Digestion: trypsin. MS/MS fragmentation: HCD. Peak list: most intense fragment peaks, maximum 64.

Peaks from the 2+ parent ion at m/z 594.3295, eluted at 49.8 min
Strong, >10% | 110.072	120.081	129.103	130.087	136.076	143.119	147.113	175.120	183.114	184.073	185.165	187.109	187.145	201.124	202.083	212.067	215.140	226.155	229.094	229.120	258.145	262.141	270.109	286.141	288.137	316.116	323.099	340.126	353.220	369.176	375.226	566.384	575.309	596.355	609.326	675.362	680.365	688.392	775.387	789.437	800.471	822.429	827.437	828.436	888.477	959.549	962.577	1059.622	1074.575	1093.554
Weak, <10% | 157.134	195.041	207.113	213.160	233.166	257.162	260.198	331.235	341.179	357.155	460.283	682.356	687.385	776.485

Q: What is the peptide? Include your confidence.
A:
- LDGLTIDEAIK (99%)

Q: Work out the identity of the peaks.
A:
m/z 129.103: y1-H2O
m/z 130.087: y1-NH3
m/z 147.113: y1
m/z 201.124: a2
m/z 229.120: b2
m/z 258.145: a3
m/z 260.198: y2
m/z 286.141: b3
m/z 316.116: int DEA
m/z 331.235: y3
m/z 460.283: y4
m/z 575.309: y5
m/z 688.392: y6
m/z 789.437: y7
m/z 959.549: y9
m/z 1074.575: y10

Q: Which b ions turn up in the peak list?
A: b2 and b3.